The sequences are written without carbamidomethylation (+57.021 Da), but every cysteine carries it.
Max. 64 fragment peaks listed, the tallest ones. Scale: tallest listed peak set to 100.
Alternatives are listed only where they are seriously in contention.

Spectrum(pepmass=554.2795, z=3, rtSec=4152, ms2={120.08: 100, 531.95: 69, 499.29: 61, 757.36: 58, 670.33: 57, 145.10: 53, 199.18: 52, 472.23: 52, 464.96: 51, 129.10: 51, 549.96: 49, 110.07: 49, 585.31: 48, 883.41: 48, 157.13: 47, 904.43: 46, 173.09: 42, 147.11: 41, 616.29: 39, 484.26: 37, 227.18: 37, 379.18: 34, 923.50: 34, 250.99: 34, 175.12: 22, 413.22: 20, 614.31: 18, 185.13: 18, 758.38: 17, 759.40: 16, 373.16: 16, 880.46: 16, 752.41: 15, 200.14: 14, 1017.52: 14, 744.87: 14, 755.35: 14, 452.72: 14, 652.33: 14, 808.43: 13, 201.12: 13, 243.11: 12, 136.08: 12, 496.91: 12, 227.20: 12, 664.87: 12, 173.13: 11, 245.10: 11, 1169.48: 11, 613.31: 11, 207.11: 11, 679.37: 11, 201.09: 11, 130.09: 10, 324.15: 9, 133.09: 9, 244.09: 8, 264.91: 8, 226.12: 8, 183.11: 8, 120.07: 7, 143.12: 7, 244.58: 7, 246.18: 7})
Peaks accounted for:
ion	m/z
imm(H)	110.07
imm(F)	120.08
a2	145.10
b2	173.09
y1	175.12
int. PM[Oxidation]Q	373.16
y7++	379.18
y3	413.22
y8++	452.72
int. PM[Oxidation]QV	472.23
y4	484.26
y13+++	496.91
int. PM[Oxidation]QVL	585.31
y5	613.31
y11-NH3++	614.31
y6	670.33
y13++	744.87
y7	757.36
y8	904.43
y9	1017.52
Best hit: TAPM[Oxidation]QVLFSGEATHR (prob. 99%)
Molecular formula: C71H113N21O23S
Theoretical neutral mass: 1659.8039 Da
Precursor mass error: +7.7 ppm
Matched intensity: 43%
From protein: Spermine oxidase (SMOX, Q9NWM0)
Protein positions: 509-523
Precursor neutral mass: 1659.817 Da
Stretches of unproven order: T1-A2, P3-V6, T13-H14

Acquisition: Sample organism: Homo sapiens. Digest: trypsin. Fragment ions were generated by HCD.